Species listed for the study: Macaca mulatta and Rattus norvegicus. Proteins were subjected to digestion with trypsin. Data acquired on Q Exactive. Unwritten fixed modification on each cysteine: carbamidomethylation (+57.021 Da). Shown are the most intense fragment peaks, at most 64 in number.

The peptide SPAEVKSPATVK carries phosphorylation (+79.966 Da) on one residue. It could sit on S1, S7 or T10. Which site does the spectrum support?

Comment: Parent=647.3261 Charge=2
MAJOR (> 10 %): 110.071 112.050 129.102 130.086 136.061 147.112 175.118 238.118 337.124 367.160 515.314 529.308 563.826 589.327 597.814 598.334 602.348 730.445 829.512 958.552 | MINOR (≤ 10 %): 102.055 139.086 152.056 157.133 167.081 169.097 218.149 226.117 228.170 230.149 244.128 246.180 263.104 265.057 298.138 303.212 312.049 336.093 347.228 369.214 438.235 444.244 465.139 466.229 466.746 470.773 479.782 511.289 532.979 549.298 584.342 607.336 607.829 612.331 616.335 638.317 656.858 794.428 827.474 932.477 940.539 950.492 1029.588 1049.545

The site is S1, and the peptide is written S[Phospho]PAEVKSPATVK. y11++ at 563.826, y7 at 730.445 and y9 at 958.552 can be matched with the modification on S1, but not with it on S7. S1 fits y11++ at 563.826, y7 at 730.445 and y9 at 958.552; the alternative, T10, fails to.

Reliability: 0.99
Ions assigned: 102.055: immonium E, 129.102: y1-H2O, 130.086: y1-NH3, 147.112: y1, 167.081: b2-H3PO4, 169.097: int PA, 228.170: y2-H2O, 238.118: b3-H3PO4, 246.180: y2, 265.057: b2, 298.138: int PAE, 336.093: b3, 347.228: y3, 367.160: b4-H3PO4, 369.214: int PATV, 444.244: int EVKS, 465.139: b4, 466.229: b5-H3PO4, 470.773: y9-H2O++, 479.782: y9++, 515.314: y5, 563.826: y11++, 584.342: y6-H2O, 598.334: p-H3PO4++, 602.348: y6, 612.331: int PAEVKS, 638.317: p-H2O++, 730.445: y7, 829.512: y8, 940.539: y9-H2O, 950.492: b10-H3PO4, 958.552: y9, 1029.588: y10